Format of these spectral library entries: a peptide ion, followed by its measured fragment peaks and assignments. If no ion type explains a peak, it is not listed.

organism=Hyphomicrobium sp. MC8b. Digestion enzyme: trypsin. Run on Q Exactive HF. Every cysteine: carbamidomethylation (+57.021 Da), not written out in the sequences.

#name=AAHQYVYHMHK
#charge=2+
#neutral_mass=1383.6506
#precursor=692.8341
(110.072 100) [Imm-H]
(129.103 6) [y_1-H2O+]
(147.112 4) [y_1+]
(262.130 13) [b_3-H2O+]
(266.125 16) [int. HQ]
(266.160 13) [y_2-H2O+]
(269.107 4) [int. HM]
(280.141 23) [b_3+]
(284.171 14) [y_2+]
(400.195 5) [int. VYH]
(408.198 6) [b_4+]
(415.210 4) [y_3+]
(571.260 4) [b_5+]
(715.330 5) [y_5+]
(970.451 4) [b_8+]
(977.454 6) [y_7+]
END
Estimated probability: 0.99

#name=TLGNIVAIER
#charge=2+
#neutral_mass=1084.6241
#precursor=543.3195
(84.045 8) [Imm-E-H2O]
(86.097 78) [Imm-L/I]
(112.087 7) [Imm-R-NH3]
(143.117 12) [int. LG-CO]
(158.093 5) [y_1-NH3+]
(171.113 5) [int. LG]
(172.071 7) [int. GN]
(175.119 43) [y_1+]
(187.144 100) [a_2+]
(197.128 6) [b_2-H2O+]
(215.139 19) [b_2+]
(272.162 5) [b_3+]
(285.156 10) [int. LGN]
(287.135 5) [y_2-NH3+]
(417.246 4) [y_3+]
(488.282 20) [y_4+]
(587.351 32) [y_5+]
(700.434 11) [y_6+]
(814.476 8) [y_7+]
(854.467 5) [y_8-NH3+]
(871.498 43) [y_8+]
END
Estimated probability: 0.99

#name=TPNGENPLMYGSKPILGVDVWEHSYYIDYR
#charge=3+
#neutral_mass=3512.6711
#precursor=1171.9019
(314.171 8) [int. VDV]
(321.156 5) [y_2-NH3+]
(338.182 100) [y_2+]
(370.171 7) [b_4+]
(398.166 7) [int. PNGE]
(453.205 6) [y_3+]
(499.213 9) [b_5+]
(512.212 8) [int. PNGEN]
(595.245 6) [b_6-H2O+]
(596.230 6) [b_6-NH3+]
(613.257 12) [b_6+]
(729.351 7) [y_5+]
(892.413 10) [y_6+]
(979.447 21) [y_7+]
(1116.509 23) [y_8+]
(1199.568 5) [b_22++]
(1245.546 14) [y_9+]
(1431.630 21) [y_10+]
(1530.703 14) [y_11+]
(1645.730 11) [y_12+]
(1801.833 16) [y_14+]
(2125.060 14) [y_17+]
END
Estimated probability: 0.99

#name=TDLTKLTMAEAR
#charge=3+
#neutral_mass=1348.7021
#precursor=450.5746
(104.053 25) [Imm-M]
(112.087 7) [Imm-R-NH3]
(129.113 6) [Imm-R]
(158.092 18) [y_1-NH3+]
(175.119 70) [y_1+]
(187.144 29) [int. LT-CO]
(189.087 40) [a_2+]
(201.088 6) [int. AE]
(212.139 15) [int. TK-H2O]
(215.139 15) [int. LT]
(217.082 37) [b_2+]
(229.127 12) [y_2-NH3+]
(230.150 34) [int. TK]
(246.156 100) [y_2+]
(325.224 11) [int. LTK-H2O]
(343.234 11) [int. LTK]
(375.199 21) [y_3+]
(429.206 6) [y_4-NH3+]
(446.234 52) [y_4+]
(577.275 42) [y_5+]
(678.322 90) [y_6+]
(773.401 14) [y_7-H2O+]
(791.408 84) [y_7+]
(919.503 14) [y_8+]
END
Estimated probability: 0.99

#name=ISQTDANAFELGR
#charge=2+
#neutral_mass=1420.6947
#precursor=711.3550
(101.071 55) [Imm-Q]
(158.092 9) [y_1-NH3+]
(173.128 21) [a_2+]
(175.119 20) [y_1+]
(201.123 9) [b_2+]
(216.097 40) [int. SQ]
(230.113 9) [int. QT]
(232.140 30) [y_2+]
(311.171 17) [b_3-H2O+]
(328.197 9) [y_3-NH3+]
(345.223 56) [y_3+]
(474.265 27) [y_4+]
(602.287 21) [y_11-H2O++]
(621.333 57) [y_5+]
(692.371 58) [y_6+]
(789.384 16) [y_7-NH3+]
(806.413 58) [y_7+]
(877.455 100) [y_8+]
(992.476 77) [y_9+]
(1093.525 95) [y_10+]
(1204.555 16) [y_11-NH3+]
(1221.572 8) [y_11+]
(1291.591 6) [y_12-NH3+]
(1308.607 22) [y_12+]
END
Estimated probability: 0.99